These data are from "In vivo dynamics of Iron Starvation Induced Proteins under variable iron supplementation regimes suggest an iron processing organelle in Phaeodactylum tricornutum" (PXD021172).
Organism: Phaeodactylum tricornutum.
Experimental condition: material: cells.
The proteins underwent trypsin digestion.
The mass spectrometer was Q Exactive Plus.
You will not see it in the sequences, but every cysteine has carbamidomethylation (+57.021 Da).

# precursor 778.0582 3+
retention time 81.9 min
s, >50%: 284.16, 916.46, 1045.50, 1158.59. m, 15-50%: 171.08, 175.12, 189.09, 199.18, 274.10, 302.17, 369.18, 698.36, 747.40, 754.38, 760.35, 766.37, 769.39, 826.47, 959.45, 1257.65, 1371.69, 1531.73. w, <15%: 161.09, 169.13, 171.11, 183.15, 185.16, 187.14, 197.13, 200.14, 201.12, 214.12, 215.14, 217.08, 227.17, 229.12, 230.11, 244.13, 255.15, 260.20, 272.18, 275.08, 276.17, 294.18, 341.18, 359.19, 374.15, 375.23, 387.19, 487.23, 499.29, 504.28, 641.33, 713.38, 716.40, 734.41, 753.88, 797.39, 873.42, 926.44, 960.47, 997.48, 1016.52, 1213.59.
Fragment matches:
175.12: y1 +R
276.17: y2 +T
375.23: y3 +V
504.28: y4 +E
641.33: y5 +H
698.36: y6 +G
769.39: y7 +A
916.46: y8 +F
1045.50: y9 +E
1158.59: y10 +L
1257.65: y11 +V
1371.69: y12 +N
1531.73: y13 +C
766.37: y13^2
873.42: y15^2 +TL
959.45: y17^2 +GD
189.09: b2 +ST
302.17: b3 +I
244.13: y4-17^2
171.08: b2-18
284.16: b3-18
161.09: a2
171.11: IG internal
187.14: TI-28 internal
197.13: TI-18 internal
199.18: II-28 internal
201.12: VT internal
214.12: NV internal
215.14: TI internal
217.08: DT internal
227.17: II internal
229.12: EV internal
274.10: GDT internal
275.08: CN internal
374.15: CNV internal
387.19: IGDT internal
487.23: LCNV internal
Best hit: STIIGDTLCNVLEFAGHEVTR
How sure: 0.99
Elemental formula: C100H162N28O34S | Explained intensity: 73% | Bonds covered: 17 of 20 | Observed mass: 2331.153 Da | Order taken from the database: S1-T2, G5-D6, T7-L8